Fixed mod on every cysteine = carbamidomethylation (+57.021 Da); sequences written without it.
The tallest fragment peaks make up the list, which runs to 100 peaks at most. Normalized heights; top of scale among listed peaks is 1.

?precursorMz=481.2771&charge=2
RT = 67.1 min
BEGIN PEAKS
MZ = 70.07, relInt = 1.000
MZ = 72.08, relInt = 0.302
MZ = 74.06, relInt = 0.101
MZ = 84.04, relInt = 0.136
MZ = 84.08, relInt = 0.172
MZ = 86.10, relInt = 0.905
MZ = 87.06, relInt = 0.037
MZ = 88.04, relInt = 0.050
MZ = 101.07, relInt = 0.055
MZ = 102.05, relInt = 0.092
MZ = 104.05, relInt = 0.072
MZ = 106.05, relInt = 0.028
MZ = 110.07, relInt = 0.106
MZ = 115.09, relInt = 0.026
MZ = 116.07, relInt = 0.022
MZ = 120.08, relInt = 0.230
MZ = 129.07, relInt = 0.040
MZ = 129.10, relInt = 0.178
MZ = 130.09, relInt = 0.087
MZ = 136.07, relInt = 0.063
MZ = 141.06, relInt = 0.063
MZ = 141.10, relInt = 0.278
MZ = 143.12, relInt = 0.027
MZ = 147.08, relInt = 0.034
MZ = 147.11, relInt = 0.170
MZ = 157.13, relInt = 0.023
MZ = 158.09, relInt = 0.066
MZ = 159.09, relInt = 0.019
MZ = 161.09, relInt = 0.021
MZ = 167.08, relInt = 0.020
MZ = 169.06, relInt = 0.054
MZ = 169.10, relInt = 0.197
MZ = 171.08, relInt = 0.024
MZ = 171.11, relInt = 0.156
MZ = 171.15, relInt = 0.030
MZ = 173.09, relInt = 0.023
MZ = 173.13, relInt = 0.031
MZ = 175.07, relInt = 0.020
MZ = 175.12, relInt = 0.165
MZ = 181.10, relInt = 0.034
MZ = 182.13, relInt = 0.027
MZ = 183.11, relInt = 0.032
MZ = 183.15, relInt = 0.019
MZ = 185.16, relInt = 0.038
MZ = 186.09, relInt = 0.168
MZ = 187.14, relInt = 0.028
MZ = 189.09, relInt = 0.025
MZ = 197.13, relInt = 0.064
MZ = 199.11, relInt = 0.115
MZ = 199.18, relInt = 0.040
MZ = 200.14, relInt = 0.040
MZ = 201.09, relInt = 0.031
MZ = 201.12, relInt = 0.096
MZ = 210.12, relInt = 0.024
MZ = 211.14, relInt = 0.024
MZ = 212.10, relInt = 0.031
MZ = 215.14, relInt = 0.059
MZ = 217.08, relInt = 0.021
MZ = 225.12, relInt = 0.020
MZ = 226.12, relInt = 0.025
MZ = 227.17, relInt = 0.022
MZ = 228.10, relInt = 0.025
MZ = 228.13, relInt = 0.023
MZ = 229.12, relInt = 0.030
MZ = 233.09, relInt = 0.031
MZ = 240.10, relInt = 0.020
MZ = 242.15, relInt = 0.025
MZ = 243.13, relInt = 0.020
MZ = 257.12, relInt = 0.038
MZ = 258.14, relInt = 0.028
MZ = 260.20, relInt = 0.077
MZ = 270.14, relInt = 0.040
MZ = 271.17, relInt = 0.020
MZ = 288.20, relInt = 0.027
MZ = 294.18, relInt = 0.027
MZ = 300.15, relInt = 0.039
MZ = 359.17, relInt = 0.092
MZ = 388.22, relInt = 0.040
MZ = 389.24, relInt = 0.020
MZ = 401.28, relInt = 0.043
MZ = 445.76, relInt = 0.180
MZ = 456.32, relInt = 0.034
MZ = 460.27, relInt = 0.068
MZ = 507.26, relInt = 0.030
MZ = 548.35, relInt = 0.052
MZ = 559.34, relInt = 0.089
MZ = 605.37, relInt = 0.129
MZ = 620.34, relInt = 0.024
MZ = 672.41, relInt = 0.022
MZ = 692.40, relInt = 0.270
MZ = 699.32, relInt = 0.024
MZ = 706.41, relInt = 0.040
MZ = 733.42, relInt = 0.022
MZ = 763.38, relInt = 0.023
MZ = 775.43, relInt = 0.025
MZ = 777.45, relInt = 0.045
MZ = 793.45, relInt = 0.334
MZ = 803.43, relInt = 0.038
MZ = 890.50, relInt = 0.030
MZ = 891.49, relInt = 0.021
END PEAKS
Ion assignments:
m/z 175.12: y1
m/z 288.20: y2
m/z 401.28: y3
m/z 548.35: y4
m/z 605.37: y5
m/z 692.40: y6
m/z 793.45: y7
m/z 890.50: y8
m/z 445.76: y8++
m/z 169.10: b2
m/z 270.14: b3
m/z 158.09: y1-NH3
m/z 271.17: y2-NH3
m/z 775.43: y7-H2O
m/z 388.22: y7-H2O++
m/z 141.10: a2
m/z 242.15: a3
m/z 161.09: internal TS-CO
m/z 171.08: internal TS-H2O
m/z 171.11: internal PT-CO
m/z 181.10: internal PT-H2O
m/z 189.09: internal TS
m/z 199.11: internal PT
m/z 199.18: internal LI-CO
m/z 227.17: internal LI
m/z 70.07: imm. P
m/z 74.06: imm. T
m/z 86.10: imm. L/I
m/z 120.08: imm. F
Proposed peptide: APTSGFLIR - 99%
Elemental formula: C44H72N12O12; Intensity explained: 56%; Source protein: Zinc finger protein 185 with LIM domain (znf185, A0A671VRK1); Organism: Sparus aurata; Precursor neutral mass: 960.540 Da

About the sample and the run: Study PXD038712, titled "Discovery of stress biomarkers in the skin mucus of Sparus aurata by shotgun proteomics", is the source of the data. Organism of origin: Sparus aurata. Conditions of this sample: material: skin mucus; treatment: repeated net-handling. Protein cleavage by trypsin. Acquisition instrument: Q Exactive.